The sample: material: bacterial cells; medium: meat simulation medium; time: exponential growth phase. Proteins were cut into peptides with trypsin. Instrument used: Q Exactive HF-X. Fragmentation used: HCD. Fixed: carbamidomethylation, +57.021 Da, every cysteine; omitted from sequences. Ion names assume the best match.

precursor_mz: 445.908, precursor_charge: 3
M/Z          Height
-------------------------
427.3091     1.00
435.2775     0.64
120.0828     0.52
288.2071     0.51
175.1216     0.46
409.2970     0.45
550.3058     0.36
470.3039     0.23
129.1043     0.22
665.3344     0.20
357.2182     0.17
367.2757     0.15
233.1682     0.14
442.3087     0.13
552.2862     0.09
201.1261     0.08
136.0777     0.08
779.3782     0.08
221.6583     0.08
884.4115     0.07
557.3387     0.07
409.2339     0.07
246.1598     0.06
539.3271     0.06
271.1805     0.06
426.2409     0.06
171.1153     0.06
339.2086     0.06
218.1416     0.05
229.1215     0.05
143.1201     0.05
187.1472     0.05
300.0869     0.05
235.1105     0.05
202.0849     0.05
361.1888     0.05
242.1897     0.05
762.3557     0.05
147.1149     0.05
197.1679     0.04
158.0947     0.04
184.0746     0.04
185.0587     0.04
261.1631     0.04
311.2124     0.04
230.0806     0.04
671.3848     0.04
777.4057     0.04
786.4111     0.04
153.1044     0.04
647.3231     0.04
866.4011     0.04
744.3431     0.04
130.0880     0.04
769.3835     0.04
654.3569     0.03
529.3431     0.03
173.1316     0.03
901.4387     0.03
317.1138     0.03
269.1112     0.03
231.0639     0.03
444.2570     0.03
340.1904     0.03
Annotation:
| m/z | ion |
|---|---|
| 175.1216 | y1 |
| 288.2071 | y2 |
| 435.2775 | y3 |
| 218.1416 | y3(2+) |
| 550.3058 | y4 |
| 665.3344 | y5 |
| 779.3782 | y6 |
| 242.1897 | b2 |
| 357.2182 | b3 |
| 470.3039 | b4 |
| 557.3387 | b5 |
| 671.3848 | b6 |
| 786.4111 | b7 |
| 901.4387 | b8 |
| 158.0947 | y1-NH3 |
| 271.1805 | y2-NH3 |
| 647.3231 | y5-H2O |
| 762.3557 | y6-NH3 |
| 339.2086 | b3-H2O |
| 340.1904 | b3-NH3 |
| 539.3271 | b5-H2O |
| 654.3569 | b6-NH3 |
| 769.3835 | b7-NH3 |
| 884.4115 | b8-NH3 |
| 442.3087 | a4 |
| 529.3431 | a5 |
| 173.1316 | internal IS-CO |
| 184.0746 | internal SN-H2O |
| 201.1261 | internal IS |
| 202.0849 | internal SN |
| 229.1215 | internal LD |
| 230.0806 | internal ND |
| 231.0639 | internal DD |
| 233.1682 | internal FI-CO |
| 261.1631 | internal FI |
| 317.1138 | internal SND |
| 120.0828 | Imm-F |
Leading candidate: KLDISNDDFIR
Probability correct: 0.99
Not ruled out: none
Modified residues: none | Chemical formula: C58H94N16O20 | From protein: Methionine--tRNA ligase (metS, A0A1D2KGM5) | Organism: Brochothrix thermosphacta | Precursor neutral mass: 1334.702 Da | Stretches of unproven order: K1-L2